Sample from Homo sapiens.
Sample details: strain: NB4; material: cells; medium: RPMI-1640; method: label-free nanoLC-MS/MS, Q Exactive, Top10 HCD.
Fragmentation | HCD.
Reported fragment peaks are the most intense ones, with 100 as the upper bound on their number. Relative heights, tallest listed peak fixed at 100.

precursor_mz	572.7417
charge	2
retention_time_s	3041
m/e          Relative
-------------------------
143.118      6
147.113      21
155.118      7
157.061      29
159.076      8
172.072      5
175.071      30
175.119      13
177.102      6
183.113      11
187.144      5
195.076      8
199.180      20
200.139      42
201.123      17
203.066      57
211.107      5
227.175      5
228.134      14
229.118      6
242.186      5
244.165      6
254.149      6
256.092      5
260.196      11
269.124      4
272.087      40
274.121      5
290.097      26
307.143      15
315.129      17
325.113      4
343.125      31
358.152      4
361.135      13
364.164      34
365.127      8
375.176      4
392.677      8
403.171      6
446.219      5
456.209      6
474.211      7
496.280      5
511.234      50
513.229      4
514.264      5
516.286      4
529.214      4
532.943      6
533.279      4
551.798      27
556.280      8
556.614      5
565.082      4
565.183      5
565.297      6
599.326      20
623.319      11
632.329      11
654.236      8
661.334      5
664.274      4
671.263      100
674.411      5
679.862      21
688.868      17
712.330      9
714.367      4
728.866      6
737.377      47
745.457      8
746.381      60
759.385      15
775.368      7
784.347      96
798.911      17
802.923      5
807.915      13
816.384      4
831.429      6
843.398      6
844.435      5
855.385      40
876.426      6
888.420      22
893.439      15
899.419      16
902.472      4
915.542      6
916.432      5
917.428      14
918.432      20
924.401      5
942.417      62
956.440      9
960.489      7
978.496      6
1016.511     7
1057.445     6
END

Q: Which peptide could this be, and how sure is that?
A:
1) SDSALC[Carbamidomethyl]FGC[Carbamidomethyl]K [confident]

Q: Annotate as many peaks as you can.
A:
147.113 → y1
307.143 → y2
364.164 → y3
511.234 → y4
671.263 → y5
784.347 → y6
392.677 → y6^2+
855.385 → y7
942.417 → y8
1057.445 → y9
203.066 → b2
290.097 → b3
361.135 → b4
654.236 → y5-NH3
924.401 → y8-H2O
272.087 → b3-H2O
343.125 → b4-H2O
456.209 → b5-H2O
175.071 → a2
159.076 → internal SA
274.121 → internal LC[Carbamidomethyl]
365.127 → internal C[Carbamidomethyl]FG